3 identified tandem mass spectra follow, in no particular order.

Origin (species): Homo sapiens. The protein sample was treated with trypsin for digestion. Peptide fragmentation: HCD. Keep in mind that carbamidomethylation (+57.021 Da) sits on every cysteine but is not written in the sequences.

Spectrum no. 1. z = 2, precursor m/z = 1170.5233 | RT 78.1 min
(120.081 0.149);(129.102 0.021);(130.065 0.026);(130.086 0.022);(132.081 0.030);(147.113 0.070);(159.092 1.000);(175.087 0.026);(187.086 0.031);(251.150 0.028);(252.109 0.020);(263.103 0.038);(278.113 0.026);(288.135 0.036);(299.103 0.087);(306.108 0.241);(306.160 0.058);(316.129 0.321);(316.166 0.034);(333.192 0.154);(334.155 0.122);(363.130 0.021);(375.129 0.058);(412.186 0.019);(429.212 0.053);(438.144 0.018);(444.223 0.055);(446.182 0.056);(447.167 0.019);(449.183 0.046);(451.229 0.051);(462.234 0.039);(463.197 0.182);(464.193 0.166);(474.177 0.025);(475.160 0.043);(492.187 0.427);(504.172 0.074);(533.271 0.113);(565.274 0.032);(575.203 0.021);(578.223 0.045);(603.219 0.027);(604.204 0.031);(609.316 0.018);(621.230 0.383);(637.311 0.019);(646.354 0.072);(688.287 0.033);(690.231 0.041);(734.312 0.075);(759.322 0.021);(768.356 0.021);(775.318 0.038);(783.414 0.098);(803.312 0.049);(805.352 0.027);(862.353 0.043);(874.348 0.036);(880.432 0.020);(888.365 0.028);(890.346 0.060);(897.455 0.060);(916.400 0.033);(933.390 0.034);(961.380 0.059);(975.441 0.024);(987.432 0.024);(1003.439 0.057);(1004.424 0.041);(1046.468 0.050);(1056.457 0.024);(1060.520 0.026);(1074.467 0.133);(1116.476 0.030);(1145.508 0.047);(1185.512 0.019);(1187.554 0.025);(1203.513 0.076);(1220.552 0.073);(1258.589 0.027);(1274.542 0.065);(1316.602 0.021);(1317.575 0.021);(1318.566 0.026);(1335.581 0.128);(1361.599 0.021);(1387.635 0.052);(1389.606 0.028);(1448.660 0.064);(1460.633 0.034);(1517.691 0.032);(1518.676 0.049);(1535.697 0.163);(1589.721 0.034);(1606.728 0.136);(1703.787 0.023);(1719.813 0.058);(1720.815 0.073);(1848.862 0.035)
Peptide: (+43.01)-DFWELASLDCYNHLAEWK
Estimated probability: 99%
Explained intensity: 73%; Order taken from the database: D1-F2
Labelled peaks:
imm. F 120.081
y1-H2O 129.102
y1-NH3 130.086
y1 147.113
imm. W 159.092
int. HL 251.150
int. NH 252.109
a2 278.113
int. WE-CO 288.135
b2 306.108
int. FW-CO 306.160
int. WE 316.129
y2-NH3 316.166
y2 333.192
int. FW 334.155
int. WEL 429.212
int. CYN 438.144
y3-H2O 444.223
int. HLAE 451.229
y3 462.234
int. FWE 463.197
a3 464.193
b3-H2O 474.177
b3 492.187
y4 533.271
int. CYNH 575.203
b4-H2O 603.219
b4 621.230
y5 646.354
b5 734.312
y12++ 768.356
y6 783.414
b6 805.352
y7-NH3 880.432
y7 897.455
b16++ 1004.424
y8 1060.520
y9-NH3 1203.513
y9 1220.552
y10-H2O 1317.575
y10 1335.581
y11 1448.660
y12-H2O 1517.691
y12-NH3 1518.676
y12 1535.697
y13 1606.728
y14 1719.813
y14 iso1 1720.815
y15 1848.862

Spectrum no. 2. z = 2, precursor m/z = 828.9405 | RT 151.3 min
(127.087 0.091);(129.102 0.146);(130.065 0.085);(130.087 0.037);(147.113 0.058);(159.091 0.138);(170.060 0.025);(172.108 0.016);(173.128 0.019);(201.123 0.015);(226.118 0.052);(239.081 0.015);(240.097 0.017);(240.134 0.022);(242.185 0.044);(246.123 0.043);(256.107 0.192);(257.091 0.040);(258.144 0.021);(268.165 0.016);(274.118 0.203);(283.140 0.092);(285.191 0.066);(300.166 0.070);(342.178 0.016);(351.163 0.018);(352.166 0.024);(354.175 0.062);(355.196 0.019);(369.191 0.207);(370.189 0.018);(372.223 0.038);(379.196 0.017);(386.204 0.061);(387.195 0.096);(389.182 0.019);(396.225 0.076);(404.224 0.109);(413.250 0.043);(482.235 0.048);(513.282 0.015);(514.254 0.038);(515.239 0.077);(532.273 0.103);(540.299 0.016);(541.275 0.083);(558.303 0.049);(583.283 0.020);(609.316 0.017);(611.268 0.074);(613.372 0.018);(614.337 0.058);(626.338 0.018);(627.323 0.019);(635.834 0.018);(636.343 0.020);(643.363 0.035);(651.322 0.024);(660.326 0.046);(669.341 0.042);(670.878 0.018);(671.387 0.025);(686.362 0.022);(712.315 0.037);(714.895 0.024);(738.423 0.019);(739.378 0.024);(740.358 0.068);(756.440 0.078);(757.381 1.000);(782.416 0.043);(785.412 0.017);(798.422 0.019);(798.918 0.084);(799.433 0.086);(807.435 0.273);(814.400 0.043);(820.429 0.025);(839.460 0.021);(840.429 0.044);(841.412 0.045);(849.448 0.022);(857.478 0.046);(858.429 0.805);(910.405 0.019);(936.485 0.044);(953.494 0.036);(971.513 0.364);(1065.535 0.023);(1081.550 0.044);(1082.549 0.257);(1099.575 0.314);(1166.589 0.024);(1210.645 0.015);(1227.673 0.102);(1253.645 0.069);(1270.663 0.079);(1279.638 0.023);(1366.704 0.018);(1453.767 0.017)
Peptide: WSIK(+43.01)QITPQQQEK
Estimated probability: 98%
Explained intensity: 73%; Order taken from the database: W1-S2, Q11-E12
Labelled peaks:
y1-H2O 129.102
y1-NH3 130.087
y1 147.113
imm. W 159.091
int. SI-CO 173.128
int. SI 201.123
int. PQ 226.118
a2 246.123
b2-H2O 256.107
y2-H2O 258.144
b2 274.118
int. IK(+43.01) 285.191
int. K(+43.01)Q 300.166
int. PQQ 354.175
b3-H2O 369.191
y6-H2O++ 370.189
int. SIK(+43.01) 372.223
y6++ 379.196
y3-H2O 386.204
y3-NH3 387.195
int. IK(+43.01)Q 413.250
int. PQQQ 482.235
y4-H2O 514.254
y4-NH3 515.239
y4 532.273
b4-H2O 540.299
b4-NH3 541.275
b4 558.303
b10++ 627.323
y10++ 635.834
y5 660.326
b5-NH3 669.341
b5 686.362
y6-H2O 739.378
y6-NH3 740.358
y6 757.381
b6-NH3 782.416
b6 799.433
p-NH3++ 820.429
y7-H2O 840.429
y7-NH3 841.412
y7 858.429
y8-H2O 953.494
y8 971.513
y9-H2O 1081.550
y9-NH3 1082.549
y9 1099.575
b10 1253.645
y10 1270.663
y12-NH3 1453.767

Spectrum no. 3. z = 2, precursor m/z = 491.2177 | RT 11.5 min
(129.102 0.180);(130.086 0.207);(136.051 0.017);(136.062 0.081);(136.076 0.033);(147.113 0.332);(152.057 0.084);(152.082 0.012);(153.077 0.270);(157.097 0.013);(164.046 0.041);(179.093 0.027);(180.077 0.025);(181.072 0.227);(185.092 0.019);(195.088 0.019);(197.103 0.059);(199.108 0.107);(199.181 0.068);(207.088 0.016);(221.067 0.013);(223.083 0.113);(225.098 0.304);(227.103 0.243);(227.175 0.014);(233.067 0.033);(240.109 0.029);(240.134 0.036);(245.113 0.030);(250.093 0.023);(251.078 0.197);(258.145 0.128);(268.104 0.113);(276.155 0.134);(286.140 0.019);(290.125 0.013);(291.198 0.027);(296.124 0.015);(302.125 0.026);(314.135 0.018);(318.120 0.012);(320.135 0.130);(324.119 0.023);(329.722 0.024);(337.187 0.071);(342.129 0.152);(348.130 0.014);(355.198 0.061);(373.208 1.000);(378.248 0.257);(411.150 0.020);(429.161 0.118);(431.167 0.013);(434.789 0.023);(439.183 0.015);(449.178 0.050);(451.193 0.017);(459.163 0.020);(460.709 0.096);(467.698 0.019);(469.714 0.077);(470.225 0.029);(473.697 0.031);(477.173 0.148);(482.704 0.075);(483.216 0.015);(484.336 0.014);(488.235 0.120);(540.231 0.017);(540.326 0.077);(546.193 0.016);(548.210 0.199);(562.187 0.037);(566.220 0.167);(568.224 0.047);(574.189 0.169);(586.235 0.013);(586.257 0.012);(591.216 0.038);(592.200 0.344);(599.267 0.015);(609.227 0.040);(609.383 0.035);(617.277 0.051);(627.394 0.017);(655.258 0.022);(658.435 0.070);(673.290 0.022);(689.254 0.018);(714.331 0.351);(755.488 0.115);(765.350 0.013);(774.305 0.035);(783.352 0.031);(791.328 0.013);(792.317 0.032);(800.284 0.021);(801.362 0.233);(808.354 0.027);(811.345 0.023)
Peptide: (+43.01)-HSPEDPEK
Estimated probability: 99%
Explained intensity: 53%; Order taken from the database: none
Labelled peaks:
y1-H2O 129.102
y1-NH3 130.086
y1 147.113
a1 153.077
int. SP-CO 157.097
b1 181.072
int. SP 185.092
int. PE-CO 199.108
int. PE 227.103
a2 240.109
b2-H2O 250.093
y2-H2O 258.145
b2 268.104
y2 276.155
int. SPE-H2O 296.124
int. SPE 314.135
int. PED-H2O 324.119
int. PED 342.129
y3-H2O 355.198
y3 373.208
int. SPED 429.161
int. PEDP 439.183
y4-H2O 470.225
p-NH3++ 482.704
y4 488.235
int. PEDPE 568.224
b5-H2O 591.216
y5-H2O 599.267
b5 609.227
y5 617.277
y6 714.331
y7-H2O 783.352
y7 801.362